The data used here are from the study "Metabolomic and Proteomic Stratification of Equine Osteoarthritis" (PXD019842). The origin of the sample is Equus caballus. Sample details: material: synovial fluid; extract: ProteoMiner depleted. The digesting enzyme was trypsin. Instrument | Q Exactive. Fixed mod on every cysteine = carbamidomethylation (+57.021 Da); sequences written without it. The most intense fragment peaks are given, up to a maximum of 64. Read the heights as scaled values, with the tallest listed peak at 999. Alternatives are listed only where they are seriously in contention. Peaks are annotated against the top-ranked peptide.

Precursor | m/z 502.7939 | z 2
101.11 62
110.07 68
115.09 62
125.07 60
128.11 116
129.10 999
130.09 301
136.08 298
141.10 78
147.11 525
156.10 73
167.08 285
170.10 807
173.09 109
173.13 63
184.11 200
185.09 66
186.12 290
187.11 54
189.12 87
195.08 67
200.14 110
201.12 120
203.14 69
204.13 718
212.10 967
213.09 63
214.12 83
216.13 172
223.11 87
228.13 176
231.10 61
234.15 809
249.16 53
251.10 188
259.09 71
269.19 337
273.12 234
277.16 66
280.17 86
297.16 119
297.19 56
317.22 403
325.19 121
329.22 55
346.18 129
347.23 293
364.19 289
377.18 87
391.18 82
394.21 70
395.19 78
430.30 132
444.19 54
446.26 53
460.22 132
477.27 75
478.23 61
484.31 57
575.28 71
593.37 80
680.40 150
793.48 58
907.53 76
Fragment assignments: imm(K) (101.11) | y1-H2O+ (129.10) | y1-NH3+ (130.09) | imm(Y) (136.08) | y1+ (147.11) | a2+ (184.11) | y2-H2O+ (186.12) | y2-NH3+ (187.11) | b2-NH3+ (195.08) | y2+ (204.13) | b2+ (212.10) | y3+ (317.22) | b3+ (325.19) | internal ISY-H2O (346.18) | internal ISY (364.19) | b4-H2O+ (394.21) | b4-NH3+ (395.19) | y4+ (430.30) | internal ISYI (477.27) | internal NISY (478.23) | b5+ (575.28) | y5+ (593.37) | y6+ (680.40) | y7+ (793.48) | y8+ (907.53)
Sequence: PNISYIIGK
Match probability: 0.99
Next best: n/a
PTMs: none | Formula: C47H77N11O13 | Calculated mass: 1003.5702 Da | Intensity explained: 53% | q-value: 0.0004 | Protein's organism: Equus caballus | Measured neutral mass: 1003.573 Da | Stretches of unproven order: none